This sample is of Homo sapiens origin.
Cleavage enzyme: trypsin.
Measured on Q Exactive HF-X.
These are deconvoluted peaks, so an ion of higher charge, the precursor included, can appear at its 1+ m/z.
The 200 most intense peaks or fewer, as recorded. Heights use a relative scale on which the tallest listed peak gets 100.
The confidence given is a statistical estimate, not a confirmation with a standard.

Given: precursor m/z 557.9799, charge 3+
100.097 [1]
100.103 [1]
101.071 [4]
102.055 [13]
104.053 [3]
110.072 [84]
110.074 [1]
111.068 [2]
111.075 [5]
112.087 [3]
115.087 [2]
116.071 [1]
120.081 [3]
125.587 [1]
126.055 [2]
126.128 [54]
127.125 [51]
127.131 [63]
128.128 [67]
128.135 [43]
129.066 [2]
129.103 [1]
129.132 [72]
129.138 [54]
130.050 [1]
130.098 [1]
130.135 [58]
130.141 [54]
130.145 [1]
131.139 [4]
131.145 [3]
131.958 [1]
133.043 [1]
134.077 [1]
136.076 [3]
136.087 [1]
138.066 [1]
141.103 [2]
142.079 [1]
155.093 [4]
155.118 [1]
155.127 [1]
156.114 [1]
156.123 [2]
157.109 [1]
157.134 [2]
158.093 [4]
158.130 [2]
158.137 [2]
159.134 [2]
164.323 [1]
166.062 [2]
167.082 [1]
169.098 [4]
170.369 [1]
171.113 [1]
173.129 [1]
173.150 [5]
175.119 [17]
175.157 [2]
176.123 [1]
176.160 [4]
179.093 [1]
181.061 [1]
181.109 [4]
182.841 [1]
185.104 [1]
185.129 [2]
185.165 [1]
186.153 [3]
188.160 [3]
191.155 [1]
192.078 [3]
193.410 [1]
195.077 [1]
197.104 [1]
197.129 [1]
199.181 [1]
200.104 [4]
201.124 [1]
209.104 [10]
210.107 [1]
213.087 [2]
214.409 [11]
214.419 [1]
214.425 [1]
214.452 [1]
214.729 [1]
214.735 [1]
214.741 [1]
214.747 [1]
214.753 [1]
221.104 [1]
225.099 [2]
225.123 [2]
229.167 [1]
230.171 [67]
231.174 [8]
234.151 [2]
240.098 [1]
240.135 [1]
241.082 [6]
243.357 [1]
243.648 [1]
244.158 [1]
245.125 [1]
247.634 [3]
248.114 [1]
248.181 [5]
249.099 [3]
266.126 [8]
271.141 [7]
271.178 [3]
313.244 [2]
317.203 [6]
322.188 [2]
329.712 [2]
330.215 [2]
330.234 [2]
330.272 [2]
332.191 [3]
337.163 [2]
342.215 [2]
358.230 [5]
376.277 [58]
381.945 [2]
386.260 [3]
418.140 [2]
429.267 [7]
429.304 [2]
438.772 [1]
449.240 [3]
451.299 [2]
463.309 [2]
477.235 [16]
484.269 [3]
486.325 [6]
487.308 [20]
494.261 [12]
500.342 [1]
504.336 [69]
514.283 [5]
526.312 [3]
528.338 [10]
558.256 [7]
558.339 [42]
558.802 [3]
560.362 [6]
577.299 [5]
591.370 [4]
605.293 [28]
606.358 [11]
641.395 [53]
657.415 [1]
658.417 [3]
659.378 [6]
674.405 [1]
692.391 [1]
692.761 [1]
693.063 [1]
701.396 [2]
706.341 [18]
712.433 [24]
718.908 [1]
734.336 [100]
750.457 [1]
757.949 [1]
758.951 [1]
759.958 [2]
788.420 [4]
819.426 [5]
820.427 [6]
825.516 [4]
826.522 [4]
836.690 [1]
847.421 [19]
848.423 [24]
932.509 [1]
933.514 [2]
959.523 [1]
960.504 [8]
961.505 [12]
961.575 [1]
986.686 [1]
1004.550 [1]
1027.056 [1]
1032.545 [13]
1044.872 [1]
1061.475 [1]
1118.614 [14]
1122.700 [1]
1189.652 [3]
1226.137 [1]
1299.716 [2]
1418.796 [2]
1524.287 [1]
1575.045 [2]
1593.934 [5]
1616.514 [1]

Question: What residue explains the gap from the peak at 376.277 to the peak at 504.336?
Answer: A gap of 128.059 fits glutamine (Q), residue mass 128.059.

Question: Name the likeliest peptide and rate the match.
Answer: [TMT6plex]-SC[Carbamidomethyl]QEILAHQK[TMT6plex]
Probability correct: 0.99
Alternative assignments: n/a

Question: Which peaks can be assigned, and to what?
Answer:
734.336,b4
110.072,Imm-H
129.132,reporter ion
504.336,y2
230.171,cleaved tag
128.128,reporter ion
127.131,reporter ion
376.277,y1
130.135,reporter ion
126.128,reporter ion
130.141,reporter ion
129.138,reporter ion
641.395,y3
127.125,reporter ion
128.135,reporter ion
605.293,b3
712.433,y4
487.308,y2-NH3
847.421,b5
706.341,a4
477.235,b2
102.055,Imm-E
209.104,int(AH)
266.126,int(HQ)
960.504,b6
231.174,cleaved tag M+1
317.203,b1
486.325,y2-H2O
577.299,a3
111.075,Imm-H M+1
819.426,a5
826.522,y5 M+1
825.516,y5
181.109,int(AH-CO)
131.139,reporter ion
101.071,Imm-Q
449.240,a2
131.145,reporter ion
157.134,int(LA-CO)
185.129,int(LA)
418.140,int(C[Carbamidomethyl]QE)
337.163,int(AHQ)
322.188,int(LAH)
210.107,int(AH) M+1
133.043,Imm-C(cam)
932.509,a6
244.158,y2-NH3++
130.145,reporter ion

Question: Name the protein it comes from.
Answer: Phosphatidylinositol N-acetylglucosaminyltransferase subunit H (PIGH, Q14442), residues 173 to 182.